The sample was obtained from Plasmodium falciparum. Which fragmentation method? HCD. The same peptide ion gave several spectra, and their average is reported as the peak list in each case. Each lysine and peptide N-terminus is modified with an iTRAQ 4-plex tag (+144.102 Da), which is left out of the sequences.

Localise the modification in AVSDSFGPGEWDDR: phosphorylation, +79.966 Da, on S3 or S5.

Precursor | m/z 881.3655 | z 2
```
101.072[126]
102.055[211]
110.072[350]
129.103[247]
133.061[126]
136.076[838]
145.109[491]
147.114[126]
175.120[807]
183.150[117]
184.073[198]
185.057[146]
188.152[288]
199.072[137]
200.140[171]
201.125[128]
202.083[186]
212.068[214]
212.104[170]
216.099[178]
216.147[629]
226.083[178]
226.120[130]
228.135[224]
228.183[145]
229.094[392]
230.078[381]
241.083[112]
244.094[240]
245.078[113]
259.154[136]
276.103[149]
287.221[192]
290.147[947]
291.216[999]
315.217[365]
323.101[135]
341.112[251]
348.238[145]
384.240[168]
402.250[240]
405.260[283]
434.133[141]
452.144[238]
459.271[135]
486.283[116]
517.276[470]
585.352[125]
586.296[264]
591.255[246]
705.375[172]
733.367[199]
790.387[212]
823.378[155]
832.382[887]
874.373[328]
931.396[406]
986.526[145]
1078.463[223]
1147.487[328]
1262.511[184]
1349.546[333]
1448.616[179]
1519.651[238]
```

Fits S5, not S3: b3 at 402.250 and b4 at 517.276. The modification is located at S5, i.e. AVSDS[Phospho]FGPGEWDDR.

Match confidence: 0.99
Marked peaks: E immonium 102.06; whole tag 145.11; y1 175.12; a1 188.15; int(GPG) 212.10; b1 216.15; a2 287.22; y2 290.15; b2 315.22; b3-H2O 384.24; b3 402.25; b4 517.28; b5-H3PO4 586.30; y4 591.26; b6-H3PO4 733.37; b7-H3PO4 790.39; prec-H3PO4^2 832.38; y7 874.37; y8 931.40; y9 1078.46; y10-H3PO4 1147.49; y11-H3PO4 1262.51; y12-H3PO4 1349.55; y13-H3PO4 1448.62